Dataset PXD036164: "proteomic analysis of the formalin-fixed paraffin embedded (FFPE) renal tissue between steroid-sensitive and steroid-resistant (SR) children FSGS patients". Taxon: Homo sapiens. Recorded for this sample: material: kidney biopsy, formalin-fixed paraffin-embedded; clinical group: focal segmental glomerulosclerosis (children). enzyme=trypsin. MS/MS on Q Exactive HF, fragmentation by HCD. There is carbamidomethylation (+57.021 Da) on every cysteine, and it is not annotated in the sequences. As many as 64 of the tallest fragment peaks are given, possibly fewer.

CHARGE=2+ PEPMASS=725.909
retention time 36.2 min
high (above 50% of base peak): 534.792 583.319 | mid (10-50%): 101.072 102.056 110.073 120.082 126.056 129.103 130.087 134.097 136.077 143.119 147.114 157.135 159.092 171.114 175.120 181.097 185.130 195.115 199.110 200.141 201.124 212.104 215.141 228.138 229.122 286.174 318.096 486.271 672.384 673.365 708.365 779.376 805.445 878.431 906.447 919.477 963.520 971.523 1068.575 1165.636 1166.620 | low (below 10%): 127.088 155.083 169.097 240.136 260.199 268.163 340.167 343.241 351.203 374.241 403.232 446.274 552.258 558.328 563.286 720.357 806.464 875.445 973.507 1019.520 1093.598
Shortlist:
1. ALTPPPTTPEWIK - 99%
Mods: none; Formula: C69H107N15O19; Calculated monoisotopic mass: 1449.7868 Da; Bonds covered: 8 of 12; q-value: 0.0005; Protein: Sodium/potassium-transporting ATPase subunit alpha-1 (ATP1A1, P05023); Location: 79-91; Protein's organism: Homo sapiens; Neutral mass: 1449.803 Da; Order not fixed by the main ion series: A1-L2, P6-T8, P9-E10
Assignments: 147.114 (y1); 260.199 (y2); 446.274 (y3); 672.384 (y5); 971.523 (y8); 486.271 (y8(2+)); 1068.575 (y9); 534.792 (y9(2+)); 1165.636 (y10); 583.319 (y10(2+)); 185.130 (b2); 286.174 (b3); 129.103 (y1-18); 130.087 (y1-17); 268.163 (b3-18); 157.135 (a2); 171.114 (int. TP-28); 181.097 (int. TP-18); 195.115 (int. PP); 199.110 (int. TP); 215.141 (int. LT); 102.056 (Imm-E); 159.092 (Imm-W)